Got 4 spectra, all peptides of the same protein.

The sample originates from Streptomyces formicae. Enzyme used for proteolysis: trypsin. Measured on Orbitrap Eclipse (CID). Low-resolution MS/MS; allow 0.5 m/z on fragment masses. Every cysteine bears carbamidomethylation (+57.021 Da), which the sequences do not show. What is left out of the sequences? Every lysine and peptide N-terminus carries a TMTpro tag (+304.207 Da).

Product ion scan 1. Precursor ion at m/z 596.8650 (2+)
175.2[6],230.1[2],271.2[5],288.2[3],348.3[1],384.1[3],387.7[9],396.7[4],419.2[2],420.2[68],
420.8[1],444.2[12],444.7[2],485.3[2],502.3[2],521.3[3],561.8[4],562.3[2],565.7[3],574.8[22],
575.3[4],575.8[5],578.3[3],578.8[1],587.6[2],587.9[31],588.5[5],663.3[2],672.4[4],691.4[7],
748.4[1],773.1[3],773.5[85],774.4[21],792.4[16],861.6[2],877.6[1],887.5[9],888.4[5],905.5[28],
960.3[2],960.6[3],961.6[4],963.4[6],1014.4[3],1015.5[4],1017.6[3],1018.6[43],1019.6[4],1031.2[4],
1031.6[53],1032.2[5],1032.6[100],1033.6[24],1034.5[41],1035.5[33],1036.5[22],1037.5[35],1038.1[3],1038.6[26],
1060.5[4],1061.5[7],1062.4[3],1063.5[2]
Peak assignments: 175.2: y1 +R; 288.2: y2 +I; 672.4: y6; 773.5: y7 +T; 387.7: y7^2+; 420.2: b1 +D; 521.3: b2 +T; 578.3: b3 +G; 691.4: b4 +L; 792.4: b5 +T; 905.5: b6 +I; 1018.6: b7 +I; 271.2: y2-NH3; 887.5: b6-H2O; 587.9: p-H2O^2+; 888.4: b6-H2O 13C; 1019.6: b7 13C
Peptide call: DTGLTIIR
Reliability: almost certain, 99%
Alternatives: n/a

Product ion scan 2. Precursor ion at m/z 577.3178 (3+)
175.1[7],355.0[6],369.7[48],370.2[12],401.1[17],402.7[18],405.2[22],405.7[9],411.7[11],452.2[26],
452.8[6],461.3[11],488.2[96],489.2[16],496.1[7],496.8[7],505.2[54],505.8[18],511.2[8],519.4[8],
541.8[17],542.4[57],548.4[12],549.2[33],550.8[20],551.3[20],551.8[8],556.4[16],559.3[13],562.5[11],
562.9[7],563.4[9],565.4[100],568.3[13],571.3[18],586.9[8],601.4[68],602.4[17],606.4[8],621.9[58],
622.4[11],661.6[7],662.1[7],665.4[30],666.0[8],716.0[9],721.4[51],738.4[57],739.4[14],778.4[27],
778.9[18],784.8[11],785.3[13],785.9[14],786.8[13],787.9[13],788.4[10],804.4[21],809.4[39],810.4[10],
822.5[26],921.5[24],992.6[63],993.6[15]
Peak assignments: 175.1: y1 +R; 401.1: y3 +PE; 488.2: y4 +S; 601.4: y5 +L; 738.4: y6 +H; 369.7: y6^2+; 809.4: y7 +A; 405.2: y7^2+; 505.2: y9^2+ +TV; 562.9: y10^2+ +D; 519.4: b2 +TL; 721.4: b4 +SD; 822.5: b5 +T; 921.5: b6 +V; 461.3: b6^2+; 992.6: b7 +A; 565.4: b8^2+ +H; 621.9: b9^2+ +L; 665.4: b10^2+ +S; 778.4: b12^2+ +PE; 804.4: b5-H2O; 452.2: b6-H2O^2+; 556.4: b8-H2O^2+; 571.3: p-H2O^3+; 489.2: y4 13C; 602.4: y5 13C; 739.4: y6 13C; 810.4: y7 13C; 993.6: b7 13C
Peptide call: TLSDTVAHLSPER
Reliability: almost certain, 99%
Alternatives: n/a

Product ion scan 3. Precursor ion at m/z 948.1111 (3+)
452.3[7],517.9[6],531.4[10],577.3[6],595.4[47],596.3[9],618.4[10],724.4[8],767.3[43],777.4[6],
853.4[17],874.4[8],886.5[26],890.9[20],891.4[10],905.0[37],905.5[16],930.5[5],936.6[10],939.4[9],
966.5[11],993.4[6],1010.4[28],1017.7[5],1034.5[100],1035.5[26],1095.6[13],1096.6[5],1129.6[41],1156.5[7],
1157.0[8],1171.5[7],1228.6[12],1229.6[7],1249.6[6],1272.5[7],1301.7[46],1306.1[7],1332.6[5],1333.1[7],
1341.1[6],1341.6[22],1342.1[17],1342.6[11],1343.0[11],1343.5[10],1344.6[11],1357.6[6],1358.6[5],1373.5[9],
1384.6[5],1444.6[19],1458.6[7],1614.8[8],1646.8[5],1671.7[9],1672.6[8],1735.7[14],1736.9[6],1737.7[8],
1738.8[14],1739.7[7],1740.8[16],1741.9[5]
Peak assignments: 531.4: y5; 777.4: y7 +FV; 1034.5: y9 +PC; 517.9: y9^2+; 1171.5: y10 +H; 1228.6: y11 +G; 1357.6: y12 +E; 1458.6: y13 +T; 1646.8: y15 +GM; 874.4: y16^2+ +T; 939.4: y17^2+ +E; 724.4: b4; 853.4: b5 +E; 966.5: b6 +I; 1095.6: b7 +E; 1384.6: b10 +TGM; 1614.8: b12 +TE; 1671.7: b13 +G; 905.0: b14^2+ +H; 1156.5: b18^2+; 1249.6: b20^2+ +AN; 1306.1: b21^2+ +N; 1035.5: y9 13C; 1096.6: b7 13C; 1229.6: y11 13C; 1358.6: y12 13C; 1672.6: b13 13C
Peptide call: SGFQEIETGMTEGHPCFVANNGR
Reliability: almost certain, 99%
Alternatives: n/a

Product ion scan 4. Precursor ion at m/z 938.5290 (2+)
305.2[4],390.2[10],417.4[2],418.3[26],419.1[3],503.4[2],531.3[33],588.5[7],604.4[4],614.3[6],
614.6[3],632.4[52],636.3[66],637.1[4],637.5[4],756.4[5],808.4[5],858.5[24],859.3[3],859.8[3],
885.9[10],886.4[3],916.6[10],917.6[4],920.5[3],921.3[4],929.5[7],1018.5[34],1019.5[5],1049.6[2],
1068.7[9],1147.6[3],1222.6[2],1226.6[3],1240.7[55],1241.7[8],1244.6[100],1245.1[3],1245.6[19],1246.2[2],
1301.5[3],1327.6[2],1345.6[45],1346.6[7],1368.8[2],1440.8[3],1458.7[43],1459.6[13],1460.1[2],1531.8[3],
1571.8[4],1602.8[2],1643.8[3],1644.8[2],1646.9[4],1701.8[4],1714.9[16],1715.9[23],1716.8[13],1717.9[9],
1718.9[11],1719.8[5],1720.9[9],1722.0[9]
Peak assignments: 636.3: y6; 808.4: y8 +GD; 921.3: y9 +L; 1018.5: y10 +P; 1147.6: y11 +E; 1244.6: y12 +P; 1345.6: y13 +T; 1458.7: y14 +L; 418.3: b1 +L; 531.3: b2 +L; 632.4: b3 +T; 858.5: b5 +PE; 1068.7: b7 +PL; 1240.7: b9 +GD; 1368.8: b11 +GA; 1531.8: b12 +Y; 1602.8: b13 +A; 1701.8: b14 +V; 1226.6: y12-H2O; 1327.6: y13-H2O; 1440.8: y14-H2O; 1222.6: b9-H2O; 390.2: a1; 503.4: a2; 604.4: a3; 929.5: p-H2O^2+; 419.1: b1 13C; 1019.5: y10 13C; 1241.7: b9 13C; 1346.6: y13 13C; 1459.6: y14 13C
Peptide call: LLTPEPLGDGAYAVR
Reliability: almost certain, 99%
Alternatives: n/a

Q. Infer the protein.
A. Desferrioxamine E biosynthesis protein DesD, Siderophore synthetase superfamily, group C, Siderophore synthetase component, ligase (KY5_2924, A0A291Q8I5).

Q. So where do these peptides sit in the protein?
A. TLSDTVAHLSPER (2-14), LLTPEPLGDGAYAVR (35-49), SGFQEIETGMTEGHPCFVANNGR (138-160), DTGLTIIR (330-337).

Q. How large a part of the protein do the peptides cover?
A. They cover 59 of 588 residues (10%).